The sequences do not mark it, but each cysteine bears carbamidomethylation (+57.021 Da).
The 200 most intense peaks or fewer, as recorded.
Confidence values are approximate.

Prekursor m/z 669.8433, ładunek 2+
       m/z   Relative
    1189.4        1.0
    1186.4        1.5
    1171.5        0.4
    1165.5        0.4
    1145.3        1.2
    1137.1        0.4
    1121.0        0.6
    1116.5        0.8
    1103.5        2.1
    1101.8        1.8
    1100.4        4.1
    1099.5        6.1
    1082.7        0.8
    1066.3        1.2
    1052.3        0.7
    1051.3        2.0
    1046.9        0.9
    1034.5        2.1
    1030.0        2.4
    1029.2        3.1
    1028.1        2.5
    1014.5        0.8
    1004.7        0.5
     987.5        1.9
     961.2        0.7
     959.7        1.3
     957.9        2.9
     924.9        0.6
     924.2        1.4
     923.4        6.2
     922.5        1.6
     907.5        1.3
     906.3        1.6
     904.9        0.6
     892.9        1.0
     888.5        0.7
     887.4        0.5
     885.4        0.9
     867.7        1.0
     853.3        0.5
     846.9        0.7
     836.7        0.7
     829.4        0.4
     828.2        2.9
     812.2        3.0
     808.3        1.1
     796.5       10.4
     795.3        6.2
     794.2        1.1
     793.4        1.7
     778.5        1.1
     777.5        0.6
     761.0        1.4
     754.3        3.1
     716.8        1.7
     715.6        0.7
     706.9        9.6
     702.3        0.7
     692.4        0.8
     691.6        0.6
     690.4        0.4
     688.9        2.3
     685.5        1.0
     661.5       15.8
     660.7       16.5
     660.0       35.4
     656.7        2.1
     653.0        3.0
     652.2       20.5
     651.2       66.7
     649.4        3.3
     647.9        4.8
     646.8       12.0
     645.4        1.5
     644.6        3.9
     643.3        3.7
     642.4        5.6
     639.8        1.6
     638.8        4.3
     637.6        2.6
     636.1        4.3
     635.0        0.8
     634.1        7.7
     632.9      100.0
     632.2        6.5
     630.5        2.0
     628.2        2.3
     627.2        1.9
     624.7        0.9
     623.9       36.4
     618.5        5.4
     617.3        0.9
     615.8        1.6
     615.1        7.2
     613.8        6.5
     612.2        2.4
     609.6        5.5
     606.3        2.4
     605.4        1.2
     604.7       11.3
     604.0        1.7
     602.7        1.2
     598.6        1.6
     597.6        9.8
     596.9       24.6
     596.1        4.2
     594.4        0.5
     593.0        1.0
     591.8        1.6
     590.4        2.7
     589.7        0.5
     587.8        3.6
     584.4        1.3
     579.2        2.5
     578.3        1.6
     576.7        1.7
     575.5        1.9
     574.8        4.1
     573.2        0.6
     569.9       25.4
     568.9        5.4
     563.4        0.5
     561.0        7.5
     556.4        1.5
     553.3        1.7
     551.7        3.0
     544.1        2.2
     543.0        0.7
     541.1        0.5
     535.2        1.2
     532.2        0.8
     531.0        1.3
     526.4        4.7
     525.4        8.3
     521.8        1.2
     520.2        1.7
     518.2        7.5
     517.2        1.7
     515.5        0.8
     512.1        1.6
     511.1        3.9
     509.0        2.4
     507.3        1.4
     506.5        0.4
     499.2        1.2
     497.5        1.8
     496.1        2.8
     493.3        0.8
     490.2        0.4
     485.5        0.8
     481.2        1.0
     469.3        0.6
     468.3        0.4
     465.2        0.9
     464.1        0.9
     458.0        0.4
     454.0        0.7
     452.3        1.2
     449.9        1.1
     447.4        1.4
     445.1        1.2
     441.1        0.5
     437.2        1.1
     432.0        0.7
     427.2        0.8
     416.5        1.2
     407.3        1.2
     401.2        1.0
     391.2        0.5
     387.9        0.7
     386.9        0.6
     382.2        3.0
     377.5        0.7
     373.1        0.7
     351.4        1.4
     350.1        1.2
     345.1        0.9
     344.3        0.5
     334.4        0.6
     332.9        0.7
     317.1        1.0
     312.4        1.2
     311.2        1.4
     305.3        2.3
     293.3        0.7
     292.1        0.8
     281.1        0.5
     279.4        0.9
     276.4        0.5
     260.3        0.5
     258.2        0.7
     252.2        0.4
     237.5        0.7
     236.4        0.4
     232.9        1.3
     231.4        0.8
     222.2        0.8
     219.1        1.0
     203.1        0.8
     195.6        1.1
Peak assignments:
382.2 y4
511.1 y5 +E
795.3 y7 +FH
923.4 y8 +Q
569.9 y10 2+ +SQ
544.1 b5
1099.5 b10
1034.5 y9-NH3
660.7 precursor-H2O 2+
512.1 y5 isotope
924.2 y8 isotope
1100.4 b10 isotope
Candidates: {"LSSQQFHEAASK(+6)": 0.99}
Modified residues: a heavy SILAC label on K12
Protein: MICOS complex subunit Mic25 (Chchd6, Q91VN4)
Protein's organism: Mus musculus
Neutral mass: 1337.672 Da
Residues whose order the peaks leave open: L1-S2, S3-Q4, F6-H7, S11-K12

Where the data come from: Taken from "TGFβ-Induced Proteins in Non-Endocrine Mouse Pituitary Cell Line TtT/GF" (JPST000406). Taxon: Mus musculus. Sample details: strain: TtT/GF; material: cultured cells; silac mix: vehicle (light) and SB431542 TGFβ receptor I inhibitor (heavy); fraction: fraction 15. enzyme=trypsin. Instrument = LTQ Orbitrap. Fragment tolerance: 0.5 m/z.